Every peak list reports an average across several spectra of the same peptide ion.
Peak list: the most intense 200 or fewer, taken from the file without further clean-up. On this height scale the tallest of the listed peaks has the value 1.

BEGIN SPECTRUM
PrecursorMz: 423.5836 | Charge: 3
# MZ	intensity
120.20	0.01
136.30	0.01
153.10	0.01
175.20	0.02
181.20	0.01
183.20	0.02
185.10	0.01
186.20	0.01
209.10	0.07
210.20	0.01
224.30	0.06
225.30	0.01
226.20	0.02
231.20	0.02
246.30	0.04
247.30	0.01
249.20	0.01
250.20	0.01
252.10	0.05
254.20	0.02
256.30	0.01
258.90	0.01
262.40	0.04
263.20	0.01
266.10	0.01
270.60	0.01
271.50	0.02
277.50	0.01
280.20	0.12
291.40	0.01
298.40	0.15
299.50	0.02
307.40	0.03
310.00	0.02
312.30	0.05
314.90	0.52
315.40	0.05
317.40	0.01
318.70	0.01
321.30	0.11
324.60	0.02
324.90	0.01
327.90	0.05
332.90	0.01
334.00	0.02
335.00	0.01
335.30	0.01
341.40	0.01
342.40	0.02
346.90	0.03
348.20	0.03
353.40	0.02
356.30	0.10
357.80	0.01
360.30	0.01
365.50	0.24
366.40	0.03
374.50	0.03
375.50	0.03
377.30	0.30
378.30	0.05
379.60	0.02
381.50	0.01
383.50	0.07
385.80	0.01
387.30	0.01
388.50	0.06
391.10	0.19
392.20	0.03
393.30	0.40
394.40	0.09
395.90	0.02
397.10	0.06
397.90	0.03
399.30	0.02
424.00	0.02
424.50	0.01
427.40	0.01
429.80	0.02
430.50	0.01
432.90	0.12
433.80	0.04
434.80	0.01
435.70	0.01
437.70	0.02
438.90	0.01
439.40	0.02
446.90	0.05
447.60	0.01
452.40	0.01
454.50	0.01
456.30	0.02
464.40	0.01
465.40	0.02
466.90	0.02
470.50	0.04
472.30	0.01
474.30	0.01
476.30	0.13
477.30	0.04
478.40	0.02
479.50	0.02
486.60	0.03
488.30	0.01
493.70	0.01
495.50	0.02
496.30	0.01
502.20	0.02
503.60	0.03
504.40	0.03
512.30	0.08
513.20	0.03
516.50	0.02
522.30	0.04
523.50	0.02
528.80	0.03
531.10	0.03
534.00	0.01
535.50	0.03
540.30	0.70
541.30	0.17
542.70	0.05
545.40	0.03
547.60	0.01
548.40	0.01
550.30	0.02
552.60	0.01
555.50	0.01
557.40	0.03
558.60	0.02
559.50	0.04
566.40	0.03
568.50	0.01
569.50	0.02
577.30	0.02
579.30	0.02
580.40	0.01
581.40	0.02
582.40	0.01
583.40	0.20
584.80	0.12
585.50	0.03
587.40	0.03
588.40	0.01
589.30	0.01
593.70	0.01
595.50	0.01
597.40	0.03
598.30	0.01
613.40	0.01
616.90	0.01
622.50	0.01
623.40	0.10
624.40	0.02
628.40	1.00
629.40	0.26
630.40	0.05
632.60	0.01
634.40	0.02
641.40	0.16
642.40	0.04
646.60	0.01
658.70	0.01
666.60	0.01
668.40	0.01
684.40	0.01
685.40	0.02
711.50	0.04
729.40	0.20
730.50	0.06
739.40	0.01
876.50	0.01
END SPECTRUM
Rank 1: VYNYTVLLRK
ID confidence: firm, 98%
Modified residues: none
Intensity explained: 51%
From protein: Probable prefoldin subunit 3 (SPAC3H8.07c, Q10143)
Assigned peaks:
- 628.40: y5
- 314.90: y5++
- 729.40: y6
- 365.50: y6++
- 446.90: y7++
- 298.40: y7+++
- 585.50: y9++
- 377.30: b3
- 540.30: b4
- 641.40: b5
- 321.30: b5++
- 356.30: y6-H2O++
- 522.30: b4-H2O
- 623.40: b5-H2O
- 512.30: a4 or y4-NH3
- 378.30: b3 isotope
- 541.30: b4 isotope
- 624.40: b5-H2O isotope
- 629.40: y5 isotope
- 642.40: b5 isotope
- 730.50: y6 isotope

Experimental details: This one is from Schizosaccharomyces pombe. The fragments were produced by CID. Fragments were measured at unit resolution, so match them within 0.5 m/z.